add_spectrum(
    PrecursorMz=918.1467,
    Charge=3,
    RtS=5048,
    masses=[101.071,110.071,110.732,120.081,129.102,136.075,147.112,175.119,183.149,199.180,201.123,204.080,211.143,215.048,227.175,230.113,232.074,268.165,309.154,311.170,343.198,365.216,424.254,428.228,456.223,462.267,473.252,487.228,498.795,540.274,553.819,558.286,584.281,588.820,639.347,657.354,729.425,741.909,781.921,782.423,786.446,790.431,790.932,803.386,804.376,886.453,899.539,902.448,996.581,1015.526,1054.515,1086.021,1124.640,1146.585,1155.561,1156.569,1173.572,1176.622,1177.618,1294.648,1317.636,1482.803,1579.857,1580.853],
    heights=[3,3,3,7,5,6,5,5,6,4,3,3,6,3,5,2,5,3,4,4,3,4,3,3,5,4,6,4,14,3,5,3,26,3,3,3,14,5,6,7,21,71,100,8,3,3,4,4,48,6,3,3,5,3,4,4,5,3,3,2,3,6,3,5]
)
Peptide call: AAISQSVTQEGTPPGGFQPLGPGLSSIR [90%]
Mods: none
Molecular formula: C120H194N34O40
Calculated mass: 2751.4192 Da
Explained intensity: 80%
Backbone bonds with an ion: 11 of 27
From protein: Uncharacterized protein (AXG93_4324s1290, A0A176W1P3)
Location: 107-134
Species: Marchantia polymorpha
Fragment ions: imm Q 101.071; imm F 120.081; y_1 175.119; int(PL-CO) 183.149; int(IS) 201.123; int(PL) 211.143; int(TQ) 230.113; int(PLG) 268.165; int(PPGG) 309.154; b_4 343.198; y_7 2+ 365.216; int(PPGGF) 456.223; y_4 462.267; int(PGGFQ) 487.228; y_10 2+ 498.795; b_6-H2O 540.274; y_11-H2O 2+ 553.819; b_6 558.286; int(PPGGFQ) 584.281; b_7-H2O 639.347; b_7 657.354; y_7 729.425; y_15 2+ 741.909; y_16-NH3 2+ 781.921; y_16-NH3 2+ M+1 782.423; y_8 786.446; y_16 2+ 790.431; y_16 2+ M+1 790.932; y_10 996.581; b_11-H2O 1054.515; y_11 1124.640; b_12-H2O 1155.561; b_12-H2O M+1 1156.569; b_12 1173.572; y_15 1482.803; y_16 1579.857; y_16 M+1 1580.853

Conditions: Sample from Marchantia polymorpha. Sample details: run type: fraction series; material: thallus with rhizoids; pooled conditions: Tak-1, Tak-2, Mpfer-1, Mpmri-1; extract: strong cation exchange fractionation; fraction: SCX fraction 7. The digesting enzyme was trypsin. MS instrument: Q Exactive Plus | fragmentation: HCD.